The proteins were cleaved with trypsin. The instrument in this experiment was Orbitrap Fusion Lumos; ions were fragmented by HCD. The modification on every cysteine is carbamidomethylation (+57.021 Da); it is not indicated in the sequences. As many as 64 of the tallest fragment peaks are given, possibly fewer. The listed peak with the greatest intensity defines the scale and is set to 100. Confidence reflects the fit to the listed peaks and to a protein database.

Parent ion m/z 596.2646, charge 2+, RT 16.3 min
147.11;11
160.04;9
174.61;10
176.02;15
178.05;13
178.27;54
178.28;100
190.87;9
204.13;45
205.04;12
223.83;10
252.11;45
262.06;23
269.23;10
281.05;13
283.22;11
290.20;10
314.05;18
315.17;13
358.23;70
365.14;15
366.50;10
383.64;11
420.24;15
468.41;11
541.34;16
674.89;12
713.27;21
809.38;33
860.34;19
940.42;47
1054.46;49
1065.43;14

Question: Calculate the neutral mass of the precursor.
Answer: It is 1190.515 Da, since (m/z − 1.00728) × 2 gives that value.

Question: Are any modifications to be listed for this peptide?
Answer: No, there is none to report.

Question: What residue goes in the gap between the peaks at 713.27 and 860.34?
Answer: The residue matching the gap of 147.07 is phenylalanine (F), residue mass 147.07.

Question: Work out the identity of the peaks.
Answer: y1 (147.11); y2 (204.13); y8 (809.38); y9 (940.42); y10 (1054.46); b2 (252.11); b7 (713.27); b8 (860.34); y3-NH3 (315.17); b3-H2O (365.14)

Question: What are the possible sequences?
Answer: {"HNMSGGEFQGK": "99%"}

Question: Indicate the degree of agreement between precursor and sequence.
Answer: The expected m/z is 596.2642, making the error +0.7 ppm.

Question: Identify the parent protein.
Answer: Mediator of RNA polymerase II transcription subunit 1 (MED1, Q15648, Homo sapiens), residues 1344 to 1354.

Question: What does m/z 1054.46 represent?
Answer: The identity of the m/z 1054.46 peak is y10: the last 10 residues (NMSGGEFQGK), charge 1+.

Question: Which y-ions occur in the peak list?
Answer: y1, y2, y8, y9 and y10.